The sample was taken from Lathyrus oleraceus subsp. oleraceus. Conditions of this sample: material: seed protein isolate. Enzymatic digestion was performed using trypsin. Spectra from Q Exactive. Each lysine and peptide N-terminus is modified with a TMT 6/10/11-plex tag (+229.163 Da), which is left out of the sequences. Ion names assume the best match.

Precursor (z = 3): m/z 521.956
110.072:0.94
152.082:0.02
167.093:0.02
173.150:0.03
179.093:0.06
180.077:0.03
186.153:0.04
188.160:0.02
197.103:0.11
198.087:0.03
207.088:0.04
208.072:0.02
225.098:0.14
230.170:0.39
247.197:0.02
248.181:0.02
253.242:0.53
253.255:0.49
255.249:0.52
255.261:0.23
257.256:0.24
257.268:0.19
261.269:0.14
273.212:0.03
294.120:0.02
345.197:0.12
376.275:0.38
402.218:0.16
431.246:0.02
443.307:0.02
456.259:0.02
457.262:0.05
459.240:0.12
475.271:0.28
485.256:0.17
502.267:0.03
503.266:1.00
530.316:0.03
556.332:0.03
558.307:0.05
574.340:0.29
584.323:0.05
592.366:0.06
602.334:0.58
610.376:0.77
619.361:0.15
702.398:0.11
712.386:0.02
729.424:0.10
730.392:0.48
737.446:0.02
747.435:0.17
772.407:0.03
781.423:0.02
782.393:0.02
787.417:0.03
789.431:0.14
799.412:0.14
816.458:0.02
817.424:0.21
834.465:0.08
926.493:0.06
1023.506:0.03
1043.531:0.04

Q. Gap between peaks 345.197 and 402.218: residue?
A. The peaks are 57.021 apart, matching glycine (G) with residue mass 57.021.

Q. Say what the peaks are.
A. 376.28 is y1 +K, 610.38 is y3 +SF, 747.44 is y4 +H, 834.47 is y5 +S, 345.20 is b1 +D, 402.22 is b2 +G, 503.27 is b3 +T, 602.33 is b4 +V, 730.39 is b5 +Q, 817.42 is b6 +S, 592.37 is y3-18, 729.42 is y4-18, 816.46 is y5-18, 485.26 is b3-18, 584.32 is b4-18, 712.39 is b5-18, 799.41 is b6-18, 1023.51 is b8-18, 475.27 is a3, 574.34 is a4, 702.40 is a5, 789.43 is a6, 197.10 is int(SH-28), 207.09 is int(SH-18), 225.10 is int(SH), 110.07 is imm(H), 230.17 is cleaved tag

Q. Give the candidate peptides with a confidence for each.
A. DGTVQSHSFK
Confidence in the match: 99%
Close rivals: none in contention

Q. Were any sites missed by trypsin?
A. No site was missed.

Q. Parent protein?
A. aminopyrimidine aminohydrolase (KIW84_040875, A0A9D4X6Q6, Pisum sativum), residues 38 to 47 (not unique: other genes encoding it, 1).